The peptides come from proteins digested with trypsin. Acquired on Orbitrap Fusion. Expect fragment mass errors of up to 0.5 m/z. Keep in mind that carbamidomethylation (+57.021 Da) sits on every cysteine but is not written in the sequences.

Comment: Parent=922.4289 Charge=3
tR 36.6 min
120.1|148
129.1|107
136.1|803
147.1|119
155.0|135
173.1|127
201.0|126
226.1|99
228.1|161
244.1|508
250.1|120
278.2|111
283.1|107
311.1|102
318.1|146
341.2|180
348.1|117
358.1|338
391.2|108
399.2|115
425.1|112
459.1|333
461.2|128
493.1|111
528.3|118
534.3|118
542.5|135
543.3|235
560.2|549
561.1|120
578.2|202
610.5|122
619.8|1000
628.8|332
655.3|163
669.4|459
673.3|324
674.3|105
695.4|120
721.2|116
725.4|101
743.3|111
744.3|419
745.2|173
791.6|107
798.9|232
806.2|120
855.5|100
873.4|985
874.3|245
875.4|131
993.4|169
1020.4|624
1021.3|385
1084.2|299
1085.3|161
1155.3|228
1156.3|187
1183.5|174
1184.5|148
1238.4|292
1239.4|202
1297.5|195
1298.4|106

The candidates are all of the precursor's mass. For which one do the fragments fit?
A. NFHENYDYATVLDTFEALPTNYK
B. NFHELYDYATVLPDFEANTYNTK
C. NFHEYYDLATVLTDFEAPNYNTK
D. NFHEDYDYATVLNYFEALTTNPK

D: NFHEDYDYATVLNYFEALTTNPK. The b and y ions that match come to 9 for A, 4 for B, 5 for C and 21 for D.

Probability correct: 99%
Assigned peaks:
147.1 → y1
244.1 → y2
358.1 → y3
459.1 → y4
560.2 → y5
673.3 → y6
744.3 → y7
873.4 → y8
1020.4 → y9
1183.5 → y10
1297.5 → y11
399.2 → b3
806.2 → b6
461.2 → b7++
1084.2 → b8
542.5 → b8++
1155.3 → b9
578.2 → b9++
628.8 → b10++
791.6 → b13++
129.1 → y1-H2O
226.1 → y2-H2O
655.3 → y6-H2O
1238.4 → b10-H2O
669.4 → b11-H2O++
120.1 → imm. F
136.1 → imm. Y
561.1 → y5 isotope
674.3 → y6 isotope
745.2 → y7 isotope
874.3 → y8 isotope
1021.3 → y9 isotope
1085.3 → b8 isotope
1156.3 → b9 isotope
1184.5 → y10 isotope
1239.4 → b10-H2O isotope
1298.4 → y11 isotope